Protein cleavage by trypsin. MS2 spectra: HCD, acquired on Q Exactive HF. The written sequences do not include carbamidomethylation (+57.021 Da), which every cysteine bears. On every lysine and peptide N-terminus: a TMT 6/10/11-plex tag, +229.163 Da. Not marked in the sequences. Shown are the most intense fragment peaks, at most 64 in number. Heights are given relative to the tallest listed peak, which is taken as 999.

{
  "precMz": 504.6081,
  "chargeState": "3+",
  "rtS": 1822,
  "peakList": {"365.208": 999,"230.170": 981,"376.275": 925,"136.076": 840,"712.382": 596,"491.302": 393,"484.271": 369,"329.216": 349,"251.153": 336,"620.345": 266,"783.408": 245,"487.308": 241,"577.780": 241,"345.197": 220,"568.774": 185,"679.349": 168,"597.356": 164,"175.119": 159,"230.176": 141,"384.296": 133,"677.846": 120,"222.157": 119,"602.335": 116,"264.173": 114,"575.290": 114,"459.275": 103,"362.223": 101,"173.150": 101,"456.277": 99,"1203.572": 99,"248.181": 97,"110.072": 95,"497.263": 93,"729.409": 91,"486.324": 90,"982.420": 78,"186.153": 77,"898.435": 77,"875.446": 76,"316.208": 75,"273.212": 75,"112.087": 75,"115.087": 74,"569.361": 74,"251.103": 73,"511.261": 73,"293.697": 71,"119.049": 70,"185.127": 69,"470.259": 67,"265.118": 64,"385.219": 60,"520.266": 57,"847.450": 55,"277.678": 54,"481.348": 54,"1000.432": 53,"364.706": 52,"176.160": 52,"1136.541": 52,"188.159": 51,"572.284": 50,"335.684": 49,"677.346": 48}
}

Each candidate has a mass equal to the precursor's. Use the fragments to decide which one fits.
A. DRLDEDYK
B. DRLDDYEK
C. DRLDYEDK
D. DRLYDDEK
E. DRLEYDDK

DRLDYEDK, labeled C.

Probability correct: 99%
Peak annotations:
imm(R-NH3)	112.09
imm(Y)	136.08
whole tag	230.17
b2++	251.15
b1+	345.20
b4++	365.21
y1+	376.28
RLD internal	385.22
b2-NH3+	484.27
y2+	491.30
b6++	511.26
b7++	568.77
b3-NH3+	597.36
y3-H2O+	602.34
y3+	620.35
b4-NH3+	712.38
b4+	729.41
y4+	783.41
b5-NH3+	875.45
y5+	898.44
b7+	1136.54